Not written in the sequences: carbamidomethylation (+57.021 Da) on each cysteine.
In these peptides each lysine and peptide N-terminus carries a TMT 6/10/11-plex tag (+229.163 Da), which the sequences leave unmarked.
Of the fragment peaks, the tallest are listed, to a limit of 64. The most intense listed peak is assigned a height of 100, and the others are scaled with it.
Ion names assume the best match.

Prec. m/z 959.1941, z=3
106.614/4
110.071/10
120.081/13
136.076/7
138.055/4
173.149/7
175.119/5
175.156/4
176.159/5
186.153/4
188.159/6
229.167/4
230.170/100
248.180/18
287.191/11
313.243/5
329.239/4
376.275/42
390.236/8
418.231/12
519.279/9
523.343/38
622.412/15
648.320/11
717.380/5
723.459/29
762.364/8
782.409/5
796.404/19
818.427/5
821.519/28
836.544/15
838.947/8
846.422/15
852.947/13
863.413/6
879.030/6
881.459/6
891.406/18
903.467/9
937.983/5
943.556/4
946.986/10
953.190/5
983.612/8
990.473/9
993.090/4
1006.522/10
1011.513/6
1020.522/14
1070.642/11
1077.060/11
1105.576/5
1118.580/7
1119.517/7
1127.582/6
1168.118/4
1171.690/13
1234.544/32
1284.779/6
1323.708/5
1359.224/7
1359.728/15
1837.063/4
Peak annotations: imm(F) = 120.081; whole tag = 230.170; b1 = 287.191; y1 = 376.275; a2 = 390.236; b2 = 418.231; b3 = 519.279; y2 = 523.343; y3 = 622.412; b4 = 648.320; y4 = 723.459; b5 = 762.364; b10^2 = 796.404; y10^2 = 821.519; y5 = 836.544; b11^2 = 852.947; a6 = 863.413; y11^2 = 879.030; b6 = 891.406; b12^2 = 903.467; b13-18^2 = 937.983; y12^2 = 943.556; b13^2 = 946.986; parent-18^3 = 953.190; y6 = 983.612; b7 = 990.473; y13^2 = 993.090; b14-18^2 = 1011.513; b14^2 = 1020.522; y7 = 1070.642; b15^2 = 1077.060; b16-18^2 = 1118.580; b8 = 1119.517; b16^2 = 1127.582; b17-18^2 = 1168.118; y8 = 1171.690; b9 = 1234.544; y9 = 1284.779
Ranking:
1) GMTENEVEDKLTSFITVFK, very high
PTMs: only the fixed ones
Molecular formula: C121[13C]12H214N25[15N]3O39S
Precursor mass error: -1.8 ppm
Intensity explained: 76%
Cleavages seen: 18 of 18
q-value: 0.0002
From protein: Cullin-2 (Cul2, Q9D4H8)
Location: 405-423

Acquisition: Sample source (organism): Mus musculus. Recorded for this sample: material: primary lung fibroblasts; tmt channels: control, hypoosmotic, hyperosmotic, low temperature, high temperature (duplicates) mixed in one run. Protease: trypsin. These are HCD spectra acquired on Q Exactive.